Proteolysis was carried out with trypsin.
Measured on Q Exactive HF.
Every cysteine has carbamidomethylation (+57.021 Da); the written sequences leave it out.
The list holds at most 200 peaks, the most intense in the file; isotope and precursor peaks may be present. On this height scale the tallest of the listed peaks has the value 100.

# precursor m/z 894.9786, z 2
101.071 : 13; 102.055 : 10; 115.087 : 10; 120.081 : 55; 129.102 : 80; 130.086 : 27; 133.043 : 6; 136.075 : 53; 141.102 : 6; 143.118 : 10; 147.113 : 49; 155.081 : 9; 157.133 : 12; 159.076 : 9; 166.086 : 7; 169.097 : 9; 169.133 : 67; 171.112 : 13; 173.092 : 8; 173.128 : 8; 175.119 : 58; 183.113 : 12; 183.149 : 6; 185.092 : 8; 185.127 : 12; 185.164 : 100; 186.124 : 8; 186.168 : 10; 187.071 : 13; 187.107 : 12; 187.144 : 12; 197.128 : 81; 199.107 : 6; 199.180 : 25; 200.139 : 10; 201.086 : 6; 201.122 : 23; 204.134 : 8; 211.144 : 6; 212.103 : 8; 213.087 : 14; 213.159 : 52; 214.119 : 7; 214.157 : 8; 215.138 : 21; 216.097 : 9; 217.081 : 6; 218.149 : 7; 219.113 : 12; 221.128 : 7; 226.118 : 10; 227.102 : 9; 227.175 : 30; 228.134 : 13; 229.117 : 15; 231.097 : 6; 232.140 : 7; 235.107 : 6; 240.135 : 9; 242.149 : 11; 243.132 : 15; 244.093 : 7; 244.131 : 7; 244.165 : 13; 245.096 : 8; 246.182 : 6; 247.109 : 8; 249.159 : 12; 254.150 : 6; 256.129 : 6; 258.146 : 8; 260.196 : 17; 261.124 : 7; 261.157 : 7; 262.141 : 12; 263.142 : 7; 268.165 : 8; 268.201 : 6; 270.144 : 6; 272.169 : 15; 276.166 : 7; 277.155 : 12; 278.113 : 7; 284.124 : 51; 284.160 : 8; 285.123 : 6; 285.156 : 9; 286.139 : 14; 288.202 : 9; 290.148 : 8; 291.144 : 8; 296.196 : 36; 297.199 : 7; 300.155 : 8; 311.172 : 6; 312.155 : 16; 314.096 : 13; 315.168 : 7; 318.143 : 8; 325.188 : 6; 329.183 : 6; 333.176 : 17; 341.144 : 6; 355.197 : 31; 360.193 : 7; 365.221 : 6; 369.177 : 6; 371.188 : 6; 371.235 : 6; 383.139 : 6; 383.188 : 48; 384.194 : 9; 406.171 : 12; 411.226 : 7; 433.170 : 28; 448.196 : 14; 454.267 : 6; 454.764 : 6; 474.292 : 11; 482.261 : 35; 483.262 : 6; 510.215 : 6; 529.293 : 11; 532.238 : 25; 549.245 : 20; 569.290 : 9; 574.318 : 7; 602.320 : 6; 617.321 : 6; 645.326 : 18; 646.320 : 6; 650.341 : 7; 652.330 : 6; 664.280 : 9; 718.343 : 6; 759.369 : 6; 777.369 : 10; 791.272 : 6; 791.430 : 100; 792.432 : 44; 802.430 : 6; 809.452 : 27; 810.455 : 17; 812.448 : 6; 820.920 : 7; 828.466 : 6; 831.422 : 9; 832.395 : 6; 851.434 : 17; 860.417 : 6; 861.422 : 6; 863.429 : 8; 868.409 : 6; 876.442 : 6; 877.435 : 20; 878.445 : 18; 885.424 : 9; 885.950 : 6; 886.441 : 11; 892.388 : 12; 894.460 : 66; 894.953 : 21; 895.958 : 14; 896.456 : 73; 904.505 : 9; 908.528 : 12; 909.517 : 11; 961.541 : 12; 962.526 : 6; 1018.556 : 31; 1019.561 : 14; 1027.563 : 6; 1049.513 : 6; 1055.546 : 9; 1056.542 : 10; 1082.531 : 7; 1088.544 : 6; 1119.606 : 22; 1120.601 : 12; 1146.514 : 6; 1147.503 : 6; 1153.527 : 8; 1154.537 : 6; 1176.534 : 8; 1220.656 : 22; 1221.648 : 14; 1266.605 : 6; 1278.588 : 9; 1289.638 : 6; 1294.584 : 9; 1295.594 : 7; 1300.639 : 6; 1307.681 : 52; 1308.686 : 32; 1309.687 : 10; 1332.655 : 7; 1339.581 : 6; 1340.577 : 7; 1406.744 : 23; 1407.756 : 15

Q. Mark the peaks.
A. 147.11: y1; 260.20: y2; 474.29: y4; 791.43: y7; 904.51: y8; 961.54: y9; 1018.56: y10; 1119.61: y11; 1220.66: y12; 1307.68: y13; 1406.74: y14; 187.07: b2; 284.12: b3; 383.19: b4; 482.26: b5; 569.29: b6; 885.42: b10; 129.10: y1-H2O; 130.09: y1-NH3; 602.32: y12-NH3(2+); 652.33: b7-H2O; 159.08: a2; 256.13: a3; 355.20: a4; 454.27: a5; 216.10: internal TGG; 228.13: internal GGL; 268.17: internal GLP; 296.20: internal PVV; 312.16: internal DPV; 318.14: internal PGY; 325.19: internal GGLP; 329.18: internal TGGL; 411.23: internal DPVV; 433.17: internal PGYD; 532.24: internal PGYDV; 645.33: internal PGYDVI; 136.08: imm. Y; 297.20: internal PVV+i; 384.19: b4+i; 483.26: b5+i; 792.43: y7+i; 1019.56: y10+i; 1120.60: y11+i; 1308.69: y13+i; 1309.69: y13+2i; 1407.76: y14+i

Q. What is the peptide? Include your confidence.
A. ADPVVSTTGGLPGYDVIK
P(correct): 0.99

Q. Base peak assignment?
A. The peak at m/z 791.430 comes from y7, that is, the last 7 residues (PGYDVIK), charge 1+.

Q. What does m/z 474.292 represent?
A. m/z 474.292 is labelled y4, which refers to the last 4 residues (DVIK), charge 1+.

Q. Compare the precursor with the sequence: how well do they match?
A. Taking 894.9725 as the calculated m/z, the error equals +6.8 ppm.

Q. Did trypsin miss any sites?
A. It has none.